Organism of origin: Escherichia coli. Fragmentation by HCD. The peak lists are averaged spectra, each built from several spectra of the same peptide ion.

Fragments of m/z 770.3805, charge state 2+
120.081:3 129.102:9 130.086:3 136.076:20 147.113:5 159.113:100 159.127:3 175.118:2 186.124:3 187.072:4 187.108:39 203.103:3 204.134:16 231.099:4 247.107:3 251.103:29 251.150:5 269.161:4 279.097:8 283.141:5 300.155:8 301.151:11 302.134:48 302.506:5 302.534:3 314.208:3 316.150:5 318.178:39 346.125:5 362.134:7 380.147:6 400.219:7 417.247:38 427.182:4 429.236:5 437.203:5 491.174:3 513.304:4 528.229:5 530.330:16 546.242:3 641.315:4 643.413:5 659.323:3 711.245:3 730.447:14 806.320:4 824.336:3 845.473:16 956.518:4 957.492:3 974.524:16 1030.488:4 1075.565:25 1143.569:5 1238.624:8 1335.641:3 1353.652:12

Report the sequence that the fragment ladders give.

The precursor ion (m/z 770.3805, charge 2+) has a neutral mass of 1538.746 Da.

The y series goes from the C-terminus, and its starting value is water plus a proton (19.018):
y1 147.113: +128.095 = K
y2 204.134: +57.021 = G
y3 318.178: +114.044 = N
y4 417.247: +99.069 = V
y5 530.330: +113.083 = L/I
y6 643.413: +113.083 = L/I
y7 730.447: +87.034 = S
y8 845.473: +115.026 = D
y9 974.524: +129.051 = E
y10 1075.565: +101.041 = T
y11 1238.624: +163.059 = Y
y12 1353.652: +115.028 = D
Gap between the last y ion and the whole peptide (MH+): 186.10 = possibly S + V (order not shown)

b series | from N-terminus | start H+ (1.007):
b2 187.108: +186.101 = possibly S + V (order not shown)
b3 302.134: +115.026 = D

Together the steps give <186.101>DYTEDSLLVNGK, with each open stretch written as its mass. I and L are not distinguished.

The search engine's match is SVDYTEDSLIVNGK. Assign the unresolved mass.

Gap 186.101 -> SV (186.100)
Its calculated mass is 1538.746 Da, and the precursor gives 1538.746.

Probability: 99%
Peak identities: y1-H2O at 129.102 | y1-NH3 at 130.086 | imm Y at 136.076 | y1 at 147.113 | a2 at 159.113 | y2-H2O at 186.124 | b2 at 187.108 | int(TE-CO) at 203.103 | y2 at 204.134 | int(TE) at 231.099 | int(DY-CO) at 251.103 | int(DY) at 279.097 | y3-NH3 at 301.151 | b3 at 302.134 | int(SLI) at 314.208 | int(DSL) at 316.150 | y3 at 318.178 | int(TED) at 346.125 | int(DYT-H2O) at 362.134 | int(DYT) at 380.147 | y4-NH3 at 400.219 | y4 at 417.247 | int(DSLI) at 429.236 | y5-NH3 at 513.304 | y5 at 530.330 | y6 at 643.413 | y7 at 730.447 | y8 at 845.473 | y9-NH3 at 957.492 | y9 at 974.524 | y10 at 1075.565 | y11 at 1238.624 | y12-H2O at 1335.641 | y12 at 1353.652